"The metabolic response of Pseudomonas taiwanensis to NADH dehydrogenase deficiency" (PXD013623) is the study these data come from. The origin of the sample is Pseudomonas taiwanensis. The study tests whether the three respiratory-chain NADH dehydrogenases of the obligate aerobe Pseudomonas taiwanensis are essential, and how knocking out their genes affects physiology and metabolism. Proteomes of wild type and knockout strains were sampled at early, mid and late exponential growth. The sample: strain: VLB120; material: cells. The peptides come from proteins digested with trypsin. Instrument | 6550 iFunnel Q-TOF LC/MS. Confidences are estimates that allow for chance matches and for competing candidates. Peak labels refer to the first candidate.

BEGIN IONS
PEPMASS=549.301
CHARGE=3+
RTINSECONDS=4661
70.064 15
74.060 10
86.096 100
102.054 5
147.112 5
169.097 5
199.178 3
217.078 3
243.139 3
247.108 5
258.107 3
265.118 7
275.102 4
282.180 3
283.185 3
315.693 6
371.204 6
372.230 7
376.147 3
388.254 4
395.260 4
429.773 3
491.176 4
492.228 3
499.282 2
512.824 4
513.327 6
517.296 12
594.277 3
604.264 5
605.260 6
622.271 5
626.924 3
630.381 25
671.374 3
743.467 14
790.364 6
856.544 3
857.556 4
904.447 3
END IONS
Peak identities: y(1) +K 147.112, y(1)^2 74.060, y(3) +QI 388.254, y(4) +E 517.296, y(5) +L 630.381, y(5)^2 315.693, y(6) +L 743.467, y(6)^2 372.230, y(7) +L 856.544, y(9)^2 +PA 512.824, b(5) 622.271, b(7) +PA 790.364, y(4)-H2O 499.282, b(2)-H2O 275.102, b(3)-H2O 376.147, b(4)-H2O 491.176, b(5)-H2O 604.264, a(1) 102.054, a(2) 265.118, a(5) 594.277, int(PA) 169.097, int(EQ) 258.107, int(LPA) 282.180, imm(P) 70.064, imm(L/I) 86.096
First choice: EYTDLPALLLEQIK (confident)
PTMs: none; Monoisotopic mass: 1644.8974 Da; Backbone bonds with an ion: 7 of 13; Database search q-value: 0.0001; From protein: Inorganic pyrophosphatase (ppa, A0ABR6VDP0); Position in protein: 123-136; Taxon: Pseudomonas taiwanensis; Precursor neutral mass: 1644.881 Da